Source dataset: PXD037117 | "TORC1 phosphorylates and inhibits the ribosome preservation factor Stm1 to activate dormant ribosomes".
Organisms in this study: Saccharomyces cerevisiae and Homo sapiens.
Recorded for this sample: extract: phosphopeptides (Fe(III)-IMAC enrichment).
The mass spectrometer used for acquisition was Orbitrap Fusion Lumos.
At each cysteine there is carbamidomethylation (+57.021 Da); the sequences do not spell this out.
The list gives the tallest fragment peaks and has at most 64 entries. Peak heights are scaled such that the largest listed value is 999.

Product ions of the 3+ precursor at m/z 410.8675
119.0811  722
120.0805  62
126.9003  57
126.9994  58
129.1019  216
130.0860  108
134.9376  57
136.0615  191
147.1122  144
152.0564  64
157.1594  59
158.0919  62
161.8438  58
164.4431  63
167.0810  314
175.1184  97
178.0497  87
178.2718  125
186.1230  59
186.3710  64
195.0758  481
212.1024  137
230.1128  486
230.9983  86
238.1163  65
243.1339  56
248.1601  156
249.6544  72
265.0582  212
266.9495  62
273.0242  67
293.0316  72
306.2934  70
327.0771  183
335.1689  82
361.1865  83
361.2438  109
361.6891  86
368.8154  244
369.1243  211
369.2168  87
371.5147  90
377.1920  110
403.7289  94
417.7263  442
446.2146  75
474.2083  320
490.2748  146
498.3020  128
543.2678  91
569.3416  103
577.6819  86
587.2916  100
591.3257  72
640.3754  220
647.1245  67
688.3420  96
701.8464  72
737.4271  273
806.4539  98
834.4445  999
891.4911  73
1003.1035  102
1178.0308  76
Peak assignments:
* 129.1019 = y1-H2O
* 130.0860 = y1-NH3
* 147.1122 = y1
* 212.1024 = b2-H2O
* 230.1128 = b2
* 248.1601 = y2
* 249.6544 = y4²⁺
* 361.2438 = y3
* 369.2168 = y7²⁺
* 377.1920 = int. PAAH
* 403.7289 = y8-H3PO4²⁺
* 490.2748 = int. PAAHI
* 498.3020 = y4
* 569.3416 = y5
* 591.3257 = int. PAAHIT
* 640.3754 = y6
* 737.4271 = y7
* 806.4539 = y8-H3PO4
Best hit: TQPS[Phospho]PAAHITK - confident, 98%
Calculated mass: 1229.5806 Da
Share of listed intensity explained: 28%
Cleavages seen: 8 of 10
Order not shown by the fragments: T1-Q2, P3-S4